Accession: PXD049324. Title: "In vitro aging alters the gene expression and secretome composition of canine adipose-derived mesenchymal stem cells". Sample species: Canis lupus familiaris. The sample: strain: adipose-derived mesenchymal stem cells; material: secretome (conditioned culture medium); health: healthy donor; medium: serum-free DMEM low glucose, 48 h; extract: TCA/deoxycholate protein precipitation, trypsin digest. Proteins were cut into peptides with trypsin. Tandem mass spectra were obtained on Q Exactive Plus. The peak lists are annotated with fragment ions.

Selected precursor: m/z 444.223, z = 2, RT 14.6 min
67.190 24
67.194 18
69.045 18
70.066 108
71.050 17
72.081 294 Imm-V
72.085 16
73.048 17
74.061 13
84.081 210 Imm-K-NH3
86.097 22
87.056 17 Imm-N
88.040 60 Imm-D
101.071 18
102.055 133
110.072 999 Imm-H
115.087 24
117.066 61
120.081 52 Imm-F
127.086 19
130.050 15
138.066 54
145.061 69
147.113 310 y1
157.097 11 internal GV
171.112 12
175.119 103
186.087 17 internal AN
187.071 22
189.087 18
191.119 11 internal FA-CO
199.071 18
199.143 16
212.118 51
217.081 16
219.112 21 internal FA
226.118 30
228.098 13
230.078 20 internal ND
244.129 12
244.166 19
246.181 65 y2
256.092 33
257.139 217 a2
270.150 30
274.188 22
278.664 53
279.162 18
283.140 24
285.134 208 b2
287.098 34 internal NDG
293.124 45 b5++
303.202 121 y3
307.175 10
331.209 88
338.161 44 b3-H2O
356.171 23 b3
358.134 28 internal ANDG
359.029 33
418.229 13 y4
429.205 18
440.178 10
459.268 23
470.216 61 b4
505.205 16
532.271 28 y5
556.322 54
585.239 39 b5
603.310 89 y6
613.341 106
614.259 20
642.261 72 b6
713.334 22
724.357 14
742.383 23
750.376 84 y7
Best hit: HFANDGVK (99%)
Modified residues: none
Chemical formula: C39H58N12O12
Monoisotopic mass: 886.4297 Da
Explained intensity: 67%
Bonds covered: 7 of 7
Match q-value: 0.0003
Protein: Complement C3 (C3, A0A8C0NYP3)
Protein positions: 969-976
Taxon: Canis lupus
Neutral mass: 886.431 Da
Order taken from the database: none
Probably co-isolated: GSEGPQGVR (2+), giving b2 145.061, y1 175.119, y2 274.188, y3 331.209, y4 459.268, y5 556.322, y6 613.341, y7 742.383